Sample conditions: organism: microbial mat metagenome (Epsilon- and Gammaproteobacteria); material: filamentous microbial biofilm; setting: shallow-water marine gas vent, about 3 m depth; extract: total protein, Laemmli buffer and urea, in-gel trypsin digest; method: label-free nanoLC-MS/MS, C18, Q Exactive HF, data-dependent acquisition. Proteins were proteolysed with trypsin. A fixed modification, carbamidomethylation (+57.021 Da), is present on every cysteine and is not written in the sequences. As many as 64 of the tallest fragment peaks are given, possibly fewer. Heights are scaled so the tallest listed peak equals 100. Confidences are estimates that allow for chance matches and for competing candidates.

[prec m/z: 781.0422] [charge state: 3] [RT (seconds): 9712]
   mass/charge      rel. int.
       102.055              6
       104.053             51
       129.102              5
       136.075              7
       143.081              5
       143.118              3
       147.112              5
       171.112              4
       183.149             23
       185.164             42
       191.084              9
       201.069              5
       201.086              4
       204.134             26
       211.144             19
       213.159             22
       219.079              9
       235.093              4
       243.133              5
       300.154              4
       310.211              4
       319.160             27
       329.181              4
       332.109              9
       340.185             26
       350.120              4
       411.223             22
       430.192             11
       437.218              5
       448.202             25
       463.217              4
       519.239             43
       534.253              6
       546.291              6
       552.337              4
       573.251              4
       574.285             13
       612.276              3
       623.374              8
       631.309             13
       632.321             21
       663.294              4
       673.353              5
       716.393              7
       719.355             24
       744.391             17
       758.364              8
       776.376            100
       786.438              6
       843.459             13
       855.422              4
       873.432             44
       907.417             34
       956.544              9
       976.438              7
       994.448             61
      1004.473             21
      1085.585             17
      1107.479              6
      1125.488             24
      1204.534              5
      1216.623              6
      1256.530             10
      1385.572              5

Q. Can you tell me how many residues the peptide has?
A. Length: 22 residues.

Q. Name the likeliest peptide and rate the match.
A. VLPIEAYGIEMMSMGSLAEDGK
How sure: confident, 99%

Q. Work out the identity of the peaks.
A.
m/z 147.112: y1
m/z 204.134: y2
m/z 319.160: y3
m/z 448.202: y4
m/z 519.239: y5
m/z 632.321: y6
m/z 719.355: y7
m/z 776.376: y8
m/z 907.417: y9
m/z 994.448: y10
m/z 1125.488: y11
m/z 1256.530: y12
m/z 1385.572: y13
m/z 213.159: b2
m/z 310.211: b3
m/z 552.337: b5
m/z 623.374: b6
m/z 786.438: b7
m/z 843.459: b8
m/z 956.544: b9
m/z 1085.585: b10
m/z 1216.623: b11
m/z 129.102: y1-H2O
m/z 430.192: y4-H2O
m/z 758.364: y8-H2O
m/z 976.438: y10-H2O
m/z 1107.479: y11-H2O
m/z 185.164: a2
m/z 143.118: internal GI-CO
m/z 171.112: internal GI
m/z 183.149: internal LP-CO
m/z 191.084: internal MS-CO
m/z 201.069: internal MS-H2O
m/z 201.086: internal EA
m/z 211.144: internal LP
m/z 219.079: internal MS
m/z 243.133: internal IE
m/z 300.154: internal GIE
m/z 329.181: internal GSLA
m/z 332.109: internal MMS-H2O
m/z 340.185: internal PIE
m/z 350.120: internal MMS
m/z 411.223: internal PIEA
m/z 463.217: internal YGIE
m/z 574.285: internal PIEAY
m/z 631.309: internal PIEAYG
m/z 102.055: imm. E
m/z 104.053: imm. M
m/z 136.075: imm. Y

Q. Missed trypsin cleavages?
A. None present.

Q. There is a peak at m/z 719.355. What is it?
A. m/z 719.355 is labelled y7, which refers to the last 7 residues (SLAEDGK), charge 1+.

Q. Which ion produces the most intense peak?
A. Peak m/z 776.376 -> y8: the last 8 residues (GSLAEDGK), charge 1+.